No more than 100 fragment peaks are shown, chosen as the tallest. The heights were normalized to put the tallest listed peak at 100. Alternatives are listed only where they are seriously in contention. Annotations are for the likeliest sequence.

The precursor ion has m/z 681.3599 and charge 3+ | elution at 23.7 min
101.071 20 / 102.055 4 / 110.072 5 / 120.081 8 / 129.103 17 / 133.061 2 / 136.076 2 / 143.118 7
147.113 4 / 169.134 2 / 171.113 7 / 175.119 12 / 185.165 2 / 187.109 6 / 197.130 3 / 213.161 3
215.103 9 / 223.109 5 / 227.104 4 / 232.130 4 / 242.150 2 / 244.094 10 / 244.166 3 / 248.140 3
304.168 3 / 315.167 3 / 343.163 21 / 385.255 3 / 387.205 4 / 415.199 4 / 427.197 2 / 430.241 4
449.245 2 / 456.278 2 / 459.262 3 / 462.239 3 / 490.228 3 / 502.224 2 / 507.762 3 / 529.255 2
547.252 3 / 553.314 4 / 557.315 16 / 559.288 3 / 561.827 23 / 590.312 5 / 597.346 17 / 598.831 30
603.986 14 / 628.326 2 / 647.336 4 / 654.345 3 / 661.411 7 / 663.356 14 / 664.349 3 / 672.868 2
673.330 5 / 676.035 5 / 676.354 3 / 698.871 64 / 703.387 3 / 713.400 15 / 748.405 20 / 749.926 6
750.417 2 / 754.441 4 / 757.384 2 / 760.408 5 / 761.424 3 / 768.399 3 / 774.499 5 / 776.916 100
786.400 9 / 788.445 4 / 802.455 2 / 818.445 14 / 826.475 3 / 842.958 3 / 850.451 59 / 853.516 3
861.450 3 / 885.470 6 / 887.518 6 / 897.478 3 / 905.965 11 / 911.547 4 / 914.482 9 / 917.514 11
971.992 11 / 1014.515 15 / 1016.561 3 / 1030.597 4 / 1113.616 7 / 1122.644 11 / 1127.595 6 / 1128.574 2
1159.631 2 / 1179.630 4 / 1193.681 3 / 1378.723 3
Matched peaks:
- 776.916: y14^2
- 698.871: y12^2
- 850.451: y15^2
- 598.831: y10^2
- 343.163: b3
- 748.405: y13^2
- 101.071: Q immonium
- 663.356: y11^2
- 175.119: y1
- 905.965: y16-NH3^2
- 971.992: y17^2
- 244.094: int DQ
- 215.103: b2
- 914.482: y16^2
- 120.081: F immonium
- 171.113: int VA
- 143.118: int VA-CO
- 187.109: a2
- 590.312: y10-NH3^2
- 1179.630: y10-NH3
- 102.055: E immonium
- 227.104: int EP
- 768.399: y14-NH3^2
- 654.345: y11-H2O^2
- 197.130: int PV
- 490.228: b4
- 1378.723: y12-H2O
- 462.239: a4
- 547.252: b5
- 315.167: a3
- 213.161: int VI
- 304.168: int FGV
- 242.150: int IQ
- 185.165: int VI-CO
- 169.134: int PV-CO
Candidate sequences: {"VDQFGVAEPVIQQQGRDR": "90%"}
Modifications: none | Theoretical neutral mass: 2041.0341 Da | Mass error: +11.6 ppm | Bonds covered: 9 of 17 | Observed mass: 2041.058 Da

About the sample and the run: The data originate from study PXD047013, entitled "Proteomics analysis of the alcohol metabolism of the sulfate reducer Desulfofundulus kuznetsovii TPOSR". Species of origin: Desulfofundulus sp. TPOSR. The protease used was trypsin. Fragment spectra were generated by HCD and measured on Orbitrap Exploris 480.